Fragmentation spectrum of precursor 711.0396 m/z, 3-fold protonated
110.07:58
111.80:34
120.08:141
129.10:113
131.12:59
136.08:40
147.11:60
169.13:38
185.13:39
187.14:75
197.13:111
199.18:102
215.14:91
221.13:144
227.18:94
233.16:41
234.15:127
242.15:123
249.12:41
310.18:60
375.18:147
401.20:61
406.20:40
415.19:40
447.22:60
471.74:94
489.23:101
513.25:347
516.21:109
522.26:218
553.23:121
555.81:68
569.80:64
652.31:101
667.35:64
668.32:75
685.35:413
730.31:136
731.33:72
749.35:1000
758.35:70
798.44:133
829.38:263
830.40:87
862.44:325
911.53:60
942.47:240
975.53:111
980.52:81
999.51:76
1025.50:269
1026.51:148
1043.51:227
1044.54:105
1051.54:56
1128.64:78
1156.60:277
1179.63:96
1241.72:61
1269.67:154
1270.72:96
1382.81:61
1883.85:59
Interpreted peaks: 147.11 = y1, 234.15 = y2, 406.20 = y4, 553.23 = y5, 749.35 = y7, 375.18 = y7^2, 862.44 = y8, 730.31 = b7, 829.38 = b8, 415.19 = b8^2, 942.47 = b9, 471.74 = b9^2, 1043.51 = b10, 522.26 = b10^2, 1156.60 = b11, 1269.67 = b12, 129.10 = y1-H2O, 489.23 = y5-CH4SO, 685.35 = y7-CH4SO, 911.53 = y9-CH4SO, 1025.50 = b10-H2O, 513.25 = b10-H2O^2, 569.80 = b11-H2O^2, 169.13 = int(PV-CO), 187.14 = int(LT-CO), 197.13 = int(PV), 199.18 = int(LL-CO), 215.14 = int(LT), 227.18 = int(LL), 516.21 = int(PVM(+15.99)GD)
Peptide: AGSNREDVLTLLLPVM(+15.99)GDSK
Posterior probability: 99%
PTMs: oxidation on M16
Calculated monoisotopic mass: 2130.0991 Da
Matched intensity: 68%
Cleavages seen: 11 of 19
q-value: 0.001
Organism: Homo sapiens
Measured neutral mass: 2130.097 Da
Specificity: one end was not made by the enzyme
Order not fixed by the main ion series: A1-D7, P14-V15, G17-D18

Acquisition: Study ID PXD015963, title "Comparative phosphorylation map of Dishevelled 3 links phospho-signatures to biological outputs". Origin (species): Homo sapiens. Recorded for this sample: strain: HEK293T; material: cells, anti-FLAG immunoprecipitate (DVL3 gel band); genotype: FLAG-DVL3 overexpression; treatment: TTBK2 co-expression; extract: unenriched digest. The protease here was trypsin. The measurements used LTQ Orbitrap Elite as the mass spectrometer and HCD for fragmentation.